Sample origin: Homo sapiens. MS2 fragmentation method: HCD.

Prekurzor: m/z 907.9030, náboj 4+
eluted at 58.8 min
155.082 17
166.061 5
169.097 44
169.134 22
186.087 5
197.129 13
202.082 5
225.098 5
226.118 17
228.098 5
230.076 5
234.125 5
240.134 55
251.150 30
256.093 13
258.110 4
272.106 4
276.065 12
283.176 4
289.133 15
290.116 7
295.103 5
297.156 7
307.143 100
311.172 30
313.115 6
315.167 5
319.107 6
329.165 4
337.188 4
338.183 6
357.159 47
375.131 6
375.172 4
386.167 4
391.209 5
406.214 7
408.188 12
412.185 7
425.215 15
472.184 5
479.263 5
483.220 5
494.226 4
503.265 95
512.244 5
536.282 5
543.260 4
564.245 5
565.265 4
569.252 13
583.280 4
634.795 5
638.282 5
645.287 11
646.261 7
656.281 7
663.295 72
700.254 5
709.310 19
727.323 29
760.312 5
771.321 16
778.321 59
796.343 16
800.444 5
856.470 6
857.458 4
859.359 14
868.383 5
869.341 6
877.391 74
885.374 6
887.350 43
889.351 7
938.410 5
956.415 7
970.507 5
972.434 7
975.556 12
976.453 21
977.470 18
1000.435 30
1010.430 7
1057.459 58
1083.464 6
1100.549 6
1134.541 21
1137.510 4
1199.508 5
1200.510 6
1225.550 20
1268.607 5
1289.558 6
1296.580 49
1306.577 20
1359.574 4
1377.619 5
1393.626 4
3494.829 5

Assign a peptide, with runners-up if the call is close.
LHSAC(cam)SAC(cam)LGPAAPAAANSSGDGGAAGDGTVVDC(cam)PVC(cam)K
Confidence in the match: confident, 99%

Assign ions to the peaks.
155.082  int. GP
169.097  int. PA
169.134  int. PV-CO
186.087  int. AN
197.129  int. PV
202.082  int. NS
225.098  int. HS
226.118  int. GPA
230.076  int. GDG
240.134  int. PAA
251.150  b2
276.065  int. DC(cam)
289.133  y2-H2O
290.116  y2-NH3
297.156  int. GPAA
307.143  y2
311.172  int. AAPA
319.107  int. SAC(cam)
337.188  int. PAAP
338.183  b3
357.159  int. C(cam)PV
375.131  int. VDC(cam)
391.209  b4-H2O
406.214  y3
425.215  int. PAAAN
472.184  int. VDC(cam)P
479.263  int. PAAPAA
503.265  y4
512.244  int. PAAANS
569.252  b5
645.287  y12-NH3^2
646.261  y5-NH3
656.281  b6
663.295  y5
709.310  b7-H2O
727.323  b7
760.312  y6-H2O
778.321  y6
859.359  y18-NH3^2
869.341  b8-H2O
877.391  y7
887.350  b8
972.434  a9
976.453  y8
1000.435  b9
1057.459  b10
1134.541  y10
1225.550  b12
1289.558  y12-NH3
1296.580  b13
1306.577  y12
1377.619  y13
1393.626  b14

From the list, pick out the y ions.
y2, y3, y4, y5, y6, y7, y8, y10, y12 and y13.